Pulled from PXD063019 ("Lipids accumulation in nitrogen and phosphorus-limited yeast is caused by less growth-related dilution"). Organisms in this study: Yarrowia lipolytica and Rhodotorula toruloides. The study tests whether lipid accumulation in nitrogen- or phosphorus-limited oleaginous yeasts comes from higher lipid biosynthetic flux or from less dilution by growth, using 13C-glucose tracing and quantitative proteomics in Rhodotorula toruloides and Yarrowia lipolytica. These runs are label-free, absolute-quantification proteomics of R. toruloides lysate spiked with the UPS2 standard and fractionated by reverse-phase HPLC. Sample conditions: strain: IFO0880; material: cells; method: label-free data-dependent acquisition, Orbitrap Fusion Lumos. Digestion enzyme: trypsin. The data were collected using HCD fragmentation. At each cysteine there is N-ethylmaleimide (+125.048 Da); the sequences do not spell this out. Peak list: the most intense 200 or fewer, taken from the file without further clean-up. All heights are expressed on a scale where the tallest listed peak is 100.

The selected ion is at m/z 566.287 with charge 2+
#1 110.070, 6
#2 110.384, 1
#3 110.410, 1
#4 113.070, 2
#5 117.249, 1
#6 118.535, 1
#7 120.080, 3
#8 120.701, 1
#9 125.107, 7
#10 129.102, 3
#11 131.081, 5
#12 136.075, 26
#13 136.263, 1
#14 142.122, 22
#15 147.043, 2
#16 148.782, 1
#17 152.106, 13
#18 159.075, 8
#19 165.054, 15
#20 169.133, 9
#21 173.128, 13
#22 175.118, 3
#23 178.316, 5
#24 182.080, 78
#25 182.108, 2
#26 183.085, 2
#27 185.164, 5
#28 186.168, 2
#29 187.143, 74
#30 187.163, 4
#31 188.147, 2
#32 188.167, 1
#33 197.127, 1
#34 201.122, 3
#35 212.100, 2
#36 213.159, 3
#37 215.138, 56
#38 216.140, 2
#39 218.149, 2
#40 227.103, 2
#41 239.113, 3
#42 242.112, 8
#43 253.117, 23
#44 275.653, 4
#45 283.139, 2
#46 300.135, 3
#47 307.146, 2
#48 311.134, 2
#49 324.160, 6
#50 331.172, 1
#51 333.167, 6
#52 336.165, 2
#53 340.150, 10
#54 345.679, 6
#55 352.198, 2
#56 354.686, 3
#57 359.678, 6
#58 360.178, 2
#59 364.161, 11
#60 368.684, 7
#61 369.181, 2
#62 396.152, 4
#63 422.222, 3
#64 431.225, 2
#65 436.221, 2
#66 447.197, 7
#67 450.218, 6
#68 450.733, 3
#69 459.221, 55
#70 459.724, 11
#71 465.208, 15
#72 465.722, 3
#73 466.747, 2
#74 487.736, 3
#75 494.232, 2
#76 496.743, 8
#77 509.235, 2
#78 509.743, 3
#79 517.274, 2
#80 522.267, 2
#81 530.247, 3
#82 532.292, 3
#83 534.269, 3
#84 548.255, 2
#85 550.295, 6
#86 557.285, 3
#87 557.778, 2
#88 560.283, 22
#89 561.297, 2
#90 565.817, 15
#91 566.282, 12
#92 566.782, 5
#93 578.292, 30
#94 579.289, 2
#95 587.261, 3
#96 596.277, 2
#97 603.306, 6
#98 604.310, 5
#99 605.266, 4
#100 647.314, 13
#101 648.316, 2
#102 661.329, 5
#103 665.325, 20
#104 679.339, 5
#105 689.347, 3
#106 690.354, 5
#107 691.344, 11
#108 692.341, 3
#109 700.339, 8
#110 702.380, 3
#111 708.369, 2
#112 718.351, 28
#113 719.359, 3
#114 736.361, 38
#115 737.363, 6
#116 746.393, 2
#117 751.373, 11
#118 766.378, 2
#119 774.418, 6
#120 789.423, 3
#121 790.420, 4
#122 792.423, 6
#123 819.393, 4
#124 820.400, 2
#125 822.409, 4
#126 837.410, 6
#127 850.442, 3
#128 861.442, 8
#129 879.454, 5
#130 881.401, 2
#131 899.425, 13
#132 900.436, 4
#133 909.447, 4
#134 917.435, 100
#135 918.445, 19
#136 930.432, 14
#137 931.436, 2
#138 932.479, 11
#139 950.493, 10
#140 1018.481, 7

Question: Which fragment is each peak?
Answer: y8 at 917.435, y1 at 182.080, a2 at 187.143, b2 at 215.138, y8^2+ at 459.221, b5 at 578.292, imm Y at 136.075, y2 at 253.117, b5-H2O at 560.283, int. PEHTIS at 665.325, y8 iso1 at 918.445, int. TPEH at 465.208, y8-H2O at 899.425, int. IS-CO at 173.128, prec^2+ at 566.282, b9-H2O at 932.479, y8^2+ iso1 at 459.724, y6 at 691.344, int. PEH at 364.161, b9 at 950.493, y3 at 340.150, int. SA at 159.075, b8-H2O at 861.442, y9 at 1018.481, y8-H2O^2+ at 450.218, a5 at 550.295, b7-H2O at 774.418, imm H at 110.070, b7 at 792.423, b6-H2O at 661.329, prec^2+ iso1 at 566.782, b8 at 879.454, int. SA-CO at 131.081, b6 at 679.339, y8-H2O iso1 at 900.436, int. HT at 239.113, prec-H2O^2+ at 557.285, int. IS at 201.122, y9^2+ at 509.743, y6 iso1 at 692.341, b9-H2O^2+ at 466.747, b8-H2O^2+ at 431.225, prec-NH3^2+ at 557.778, a2 iso1 at 188.147, int. HTI at 352.198, b2 iso1 at 216.140, int. PE at 227.103, y1 iso1 at 183.085, b2-H2O at 197.127

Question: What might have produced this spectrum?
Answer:
1. LTPEHTISAY, confident

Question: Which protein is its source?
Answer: Phosphoribosylformylglycinamidine synthase (RHTO0S_05e01354g, A0A061ARW5, Rhodotorula toruloides), residues 276 to 285 (shared; other genes: 2).

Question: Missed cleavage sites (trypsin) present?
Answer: No site was missed.

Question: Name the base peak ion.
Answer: The peak at m/z 917.435 comes from y8, that is, the last 8 residues (PEHTISAY), charge 1+.